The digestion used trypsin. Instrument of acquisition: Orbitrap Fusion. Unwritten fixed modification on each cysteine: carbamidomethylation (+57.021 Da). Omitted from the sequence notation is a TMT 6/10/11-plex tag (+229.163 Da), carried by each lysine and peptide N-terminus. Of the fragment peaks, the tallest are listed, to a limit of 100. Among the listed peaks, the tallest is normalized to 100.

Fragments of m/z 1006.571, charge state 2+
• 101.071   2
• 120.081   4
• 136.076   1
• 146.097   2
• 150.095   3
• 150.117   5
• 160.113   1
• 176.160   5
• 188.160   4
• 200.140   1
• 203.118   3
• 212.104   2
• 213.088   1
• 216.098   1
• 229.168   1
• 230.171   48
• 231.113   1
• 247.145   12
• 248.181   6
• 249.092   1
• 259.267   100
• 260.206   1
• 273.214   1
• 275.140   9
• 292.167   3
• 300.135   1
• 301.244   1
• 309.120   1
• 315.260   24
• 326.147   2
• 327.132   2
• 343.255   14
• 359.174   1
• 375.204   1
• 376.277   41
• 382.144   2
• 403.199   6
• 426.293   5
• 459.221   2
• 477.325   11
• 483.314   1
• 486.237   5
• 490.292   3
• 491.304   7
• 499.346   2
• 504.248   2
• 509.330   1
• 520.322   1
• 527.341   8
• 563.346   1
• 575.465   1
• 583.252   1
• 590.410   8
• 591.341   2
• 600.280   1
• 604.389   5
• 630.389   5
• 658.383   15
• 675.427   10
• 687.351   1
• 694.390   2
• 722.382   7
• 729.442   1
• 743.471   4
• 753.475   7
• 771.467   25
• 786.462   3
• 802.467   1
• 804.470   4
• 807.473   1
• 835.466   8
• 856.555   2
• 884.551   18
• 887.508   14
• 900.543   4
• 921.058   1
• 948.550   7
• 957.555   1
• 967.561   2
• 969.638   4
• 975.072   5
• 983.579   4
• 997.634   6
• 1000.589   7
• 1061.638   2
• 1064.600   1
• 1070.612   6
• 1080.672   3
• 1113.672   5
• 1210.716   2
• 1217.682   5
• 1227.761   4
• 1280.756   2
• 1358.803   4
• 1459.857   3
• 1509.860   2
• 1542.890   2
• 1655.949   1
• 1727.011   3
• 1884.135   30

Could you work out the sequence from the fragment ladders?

For the precursor at m/z 1006.571 in charge state 2+, the neutral mass is 2011.127 Da.

Take water plus a proton (19.018) as the start and read the y series from the C-terminus:
y1 376.277: +357.259 = K(+229.16)
y2 491.304: +115.027 = D
y3 604.389: +113.085 = L/I
y4 675.427: +71.038 = A
y5 804.470: +129.043 = E
y7 1064.600: +260.130 = tentatively L/I + M(+15.99), or P + Y, order unknown
MH+ exceeds the last y ion by 947.53, corresponding to a stretch that the mass alone does not identify

Starting from a proton (1.007), the b series reads from the N-terminus:
b1 343.255: +342.248 = L/I with the terminal +229.16
b2 490.292: +147.037 = M(+15.99)
b3 591.341: +101.049 = T
b4 722.382: +131.041 = M
b5 835.466: +113.084 = L/I
b6 948.550: +113.084 = L/I
b7 1061.638: +113.088 = L/I

b 1061.638 plus y 804.470 differs from the neutral mass plus two protons by 147.03 = M(+15.99)

The matched peptide reads IM(ox)TMLLIM(ox)EALDK and has a calculated mass of 2011.117 Da. Note that the steps do not separate L from I.

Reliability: 99%
Peak assignments: 230.171 intact tag, 376.277 y1, 771.467 b5-CH4SO, 315.260 a1, 884.551 b6-CH4SO, 658.383 b4-CH4SO, 343.255 b1, 887.508 y6-CH4SO, 675.427 y4, 527.341 b3-CH4SO, 835.466 b5, 491.304 y2, 1000.589 y7-CH4SO, 948.550 b6, 722.382 b4, 997.634 b7-CH4SO, 1113.672 y8-CH4SO, 426.293 b2-CH4SO, 604.389 y3, 804.470 y5, 786.462 y5-H2O, 490.292 b2, 591.341 b3, 694.390 a4, 1061.638 b7, 563.346 a3, 1064.600 y7, 807.473 a5